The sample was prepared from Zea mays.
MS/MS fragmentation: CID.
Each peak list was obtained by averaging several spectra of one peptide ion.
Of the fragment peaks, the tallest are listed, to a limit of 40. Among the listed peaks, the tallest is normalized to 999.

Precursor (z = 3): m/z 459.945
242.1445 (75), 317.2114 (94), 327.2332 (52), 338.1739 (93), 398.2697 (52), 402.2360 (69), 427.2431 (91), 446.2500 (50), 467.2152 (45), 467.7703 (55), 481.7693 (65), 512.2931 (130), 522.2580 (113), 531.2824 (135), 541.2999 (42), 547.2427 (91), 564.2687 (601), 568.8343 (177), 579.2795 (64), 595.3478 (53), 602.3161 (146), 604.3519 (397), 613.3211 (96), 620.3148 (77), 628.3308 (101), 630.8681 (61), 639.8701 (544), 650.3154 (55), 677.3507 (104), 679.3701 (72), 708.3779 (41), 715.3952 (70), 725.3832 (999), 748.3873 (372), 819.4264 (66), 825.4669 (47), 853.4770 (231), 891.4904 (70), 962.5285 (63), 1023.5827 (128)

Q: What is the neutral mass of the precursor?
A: 1376.813 Da, found by subtracting 1.00728 from the m/z and multiplying the difference by 3.

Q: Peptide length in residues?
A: Length: 14 residues.

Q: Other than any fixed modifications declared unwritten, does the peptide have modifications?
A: None to report.

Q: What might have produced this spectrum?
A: VAALGLKPSSHLGK (confidence 0.99)

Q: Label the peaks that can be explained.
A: 725.3832 y7; 639.8701 y13++; 604.3519 y12++; 853.4770 y8; 568.8343 y11++; 512.2931 y10++; 1023.5827 y10; 522.2580 internal-PSSHL; 628.3308 y6; 317.2114 y3; 338.1739 internal-SHL; 427.2431 y8++; 242.1445 b3; 579.2795 internal-PSSHLG; 630.8681 y13-H2O++; 595.3478 y12-H2O++; 541.2999 y5

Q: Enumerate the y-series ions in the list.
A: y3, y5, y6, y7, y8, y10, y11, y12 and y13.

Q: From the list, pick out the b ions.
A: b3.

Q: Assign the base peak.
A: The ion y7 gives the peak at m/z 725.3832; it corresponds to the last 7 residues (PSSHLGK), charge 1+.